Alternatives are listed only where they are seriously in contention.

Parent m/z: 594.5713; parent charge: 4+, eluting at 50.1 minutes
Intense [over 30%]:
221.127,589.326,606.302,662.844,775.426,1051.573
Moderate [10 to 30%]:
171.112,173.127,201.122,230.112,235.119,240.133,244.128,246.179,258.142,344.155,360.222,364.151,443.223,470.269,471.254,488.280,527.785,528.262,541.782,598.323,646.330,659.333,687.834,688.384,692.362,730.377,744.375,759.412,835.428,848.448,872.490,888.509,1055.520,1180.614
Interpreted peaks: 246.179 y2 +VK, 360.222 y3 +N, 488.280 y4 +Q, 589.326 y5 +T, 775.426 y7 +SV, 888.509 y8 +L, 1051.573 y9 +Y, 1180.614 y10 +E, 659.333 y11++ +H, 171.112 b2 +LG, 598.323 b11++, 662.844 b12++ +E, 744.375 b13++ +Y, 470.269 y4-H2O, 471.254 y4-NH3, 835.428 b15-H2O++, 173.127 internal VT-CO, 201.122 internal VT, 230.112 internal TQ, 235.119 internal PH, 240.133 internal GVT-H2O, 244.128 internal DK, 258.142 internal GVT, 344.155 internal TQN, 364.151 internal TFD, 443.223 internal VTQN
Putative peptide: LGVTFDKISPHEYLSVTQNVK
ID confidence: 99%
Lower-ranked matches: -
Modified residues: none
Chemical formula: C108H171N27O33
Theoretical neutral mass: 2374.2533 Da
Share of listed intensity explained: 71%
Cleavages seen: 10 of 20
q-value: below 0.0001
Source protein: Uncharacterized protein (PTTT1_LOCUS32895, A0A8J9X8U2)
Protein positions: 110-130
Observed mass: 2374.256 Da
Residues whose order the peaks leave open: L1-G2, V3-P10, S15-V16, V20-K21

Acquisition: The sample originates from Phaeodactylum tricornutum. Sample conditions: material: cells. Digestion of the proteins employed trypsin. Instrument for these spectra: Q Exactive Plus.